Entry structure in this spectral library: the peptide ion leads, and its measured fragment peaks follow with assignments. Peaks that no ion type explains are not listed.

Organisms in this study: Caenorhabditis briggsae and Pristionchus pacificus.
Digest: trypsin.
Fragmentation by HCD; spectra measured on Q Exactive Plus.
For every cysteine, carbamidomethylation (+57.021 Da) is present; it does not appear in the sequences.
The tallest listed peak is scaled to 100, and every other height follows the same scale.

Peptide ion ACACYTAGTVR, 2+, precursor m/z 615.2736
136.08 40 <imm Y>; 175.12 64 <y1>; 204.08 39 <a2>; 232.08 89 <b2>;
303.11 29 <b3>; 503.30 21 <y5>; 579.76 9 <y10++>; 604.34 40 <y6>;
767.41 46 <y7>; 927.44 64 <y8>; 998.47 100 <y9>
Match probability: 0.99